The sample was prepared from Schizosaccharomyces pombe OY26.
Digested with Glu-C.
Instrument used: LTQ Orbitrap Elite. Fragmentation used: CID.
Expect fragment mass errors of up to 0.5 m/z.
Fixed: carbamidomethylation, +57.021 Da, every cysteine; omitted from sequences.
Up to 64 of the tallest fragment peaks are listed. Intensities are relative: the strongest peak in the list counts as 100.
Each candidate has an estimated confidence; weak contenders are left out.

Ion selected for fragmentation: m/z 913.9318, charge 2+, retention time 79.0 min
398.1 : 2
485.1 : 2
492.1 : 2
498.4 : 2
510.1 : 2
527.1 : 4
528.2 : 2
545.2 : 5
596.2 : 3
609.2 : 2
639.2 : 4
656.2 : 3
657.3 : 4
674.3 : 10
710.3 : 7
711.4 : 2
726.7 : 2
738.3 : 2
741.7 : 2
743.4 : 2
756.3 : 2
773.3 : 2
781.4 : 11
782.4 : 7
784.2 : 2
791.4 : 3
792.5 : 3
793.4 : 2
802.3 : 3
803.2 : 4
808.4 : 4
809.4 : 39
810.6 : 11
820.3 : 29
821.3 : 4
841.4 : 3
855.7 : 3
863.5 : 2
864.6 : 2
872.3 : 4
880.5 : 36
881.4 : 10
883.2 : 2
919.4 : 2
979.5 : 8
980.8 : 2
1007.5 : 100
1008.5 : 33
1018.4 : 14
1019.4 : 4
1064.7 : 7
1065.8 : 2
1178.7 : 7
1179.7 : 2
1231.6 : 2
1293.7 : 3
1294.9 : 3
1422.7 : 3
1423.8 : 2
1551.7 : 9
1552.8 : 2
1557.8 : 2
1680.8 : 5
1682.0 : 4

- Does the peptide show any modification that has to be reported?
  No modification to report.

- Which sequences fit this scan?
  LRYYNVVVGNDEEEQ
Confidence: 0.99

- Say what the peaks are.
  596.2 = b(4); 710.3 = b(5); 711.4 = b(5)+i; 781.4 = a(6); 791.4 = b(6)-H2O; 792.5 = b(6)-NH3; 793.4 = b(6)-NH3+i; 802.3 = y(7)-H2O; 803.2 = y(7)-NH3; 809.4 = b(6); 810.6 = b(6)+i; 820.3 = y(7); 821.3 = y(7)+i; 880.5 = a(7); 979.5 = a(8); 1007.5 = b(8); 1008.5 = b(8)+i; 1018.4 = y(9); 1019.4 = y(9)+i; 1064.7 = b(9); 1065.8 = b(9)+i; 1178.7 = b(10); 1179.7 = b(10)+i; 1293.7 = b(11); 1422.7 = b(12); 1423.8 = b(12)+i; 1551.7 = b(13); 1552.8 = b(13)+i; 1680.8 = b(14)

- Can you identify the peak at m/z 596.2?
  That peak, m/z 596.2, is b(4): the first 4 residues (LRYY), charge 1+.

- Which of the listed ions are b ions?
  b4, b5, b6, b8, b9, b10, b11, b12, b13 and b14.